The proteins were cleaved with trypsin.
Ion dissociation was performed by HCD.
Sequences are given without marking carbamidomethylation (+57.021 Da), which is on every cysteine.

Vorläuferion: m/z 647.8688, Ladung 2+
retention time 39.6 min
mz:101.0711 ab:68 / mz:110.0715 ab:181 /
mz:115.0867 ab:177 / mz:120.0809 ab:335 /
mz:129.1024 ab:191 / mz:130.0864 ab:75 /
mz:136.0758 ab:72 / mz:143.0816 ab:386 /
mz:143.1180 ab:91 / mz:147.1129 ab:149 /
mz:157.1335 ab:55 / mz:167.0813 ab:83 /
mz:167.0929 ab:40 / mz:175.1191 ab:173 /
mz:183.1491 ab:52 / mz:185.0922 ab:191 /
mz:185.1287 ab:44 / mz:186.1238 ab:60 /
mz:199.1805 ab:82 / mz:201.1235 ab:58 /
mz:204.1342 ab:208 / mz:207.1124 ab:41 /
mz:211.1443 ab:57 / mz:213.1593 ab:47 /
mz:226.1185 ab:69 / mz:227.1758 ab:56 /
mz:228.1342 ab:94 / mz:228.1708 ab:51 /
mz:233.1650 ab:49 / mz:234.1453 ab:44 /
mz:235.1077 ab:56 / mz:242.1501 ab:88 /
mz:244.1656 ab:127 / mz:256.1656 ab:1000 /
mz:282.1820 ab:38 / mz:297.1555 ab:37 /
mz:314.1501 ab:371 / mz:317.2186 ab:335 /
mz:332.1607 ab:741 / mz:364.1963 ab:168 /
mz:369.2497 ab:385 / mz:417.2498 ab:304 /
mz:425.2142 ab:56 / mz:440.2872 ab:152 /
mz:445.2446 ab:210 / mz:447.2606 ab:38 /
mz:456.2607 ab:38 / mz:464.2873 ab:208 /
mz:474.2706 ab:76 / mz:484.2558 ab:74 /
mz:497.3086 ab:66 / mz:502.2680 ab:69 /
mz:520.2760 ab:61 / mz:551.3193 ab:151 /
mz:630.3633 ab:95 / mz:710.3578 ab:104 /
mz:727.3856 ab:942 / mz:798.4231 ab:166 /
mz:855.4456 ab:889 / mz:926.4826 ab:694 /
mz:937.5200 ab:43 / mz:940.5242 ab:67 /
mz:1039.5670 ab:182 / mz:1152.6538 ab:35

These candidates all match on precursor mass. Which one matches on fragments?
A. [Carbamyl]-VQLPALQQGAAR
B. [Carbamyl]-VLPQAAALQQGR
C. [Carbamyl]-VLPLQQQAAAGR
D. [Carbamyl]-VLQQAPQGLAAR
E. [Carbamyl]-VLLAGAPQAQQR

[Carbamyl]-VLLAGAPQAQQR, listed as E.

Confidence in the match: 99%
Matched peaks: 175.1191 [y1 +R]; 727.3856 [y6]; 364.1963 [y6^2]; 798.4231 [y7 +A]; 855.4456 [y8 +G]; 926.4826 [y9 +A]; 1039.5670 [y10 +L]; 1152.6538 [y11 +L]; 143.0816 [b1 +[Carbamyl]-V]; 256.1656 [b2 +L]; 369.2497 [b3 +L]; 440.2872 [b4 +A]; 497.3086 [b5 +G]; 710.3578 [y6-NH3]; 115.0867 [a1]; 228.1708 [a2]; 157.1335 [int. LA-CO]; 185.1287 [int. LA]; 199.1805 [int. LL-CO]; 226.1185 [int. PQ]; 227.1758 [int. LL]; 242.1501 [int. LAG]; 297.1555 [int. APQ]; 425.2142 [int. PQAQ]; 101.0711 [imm Q]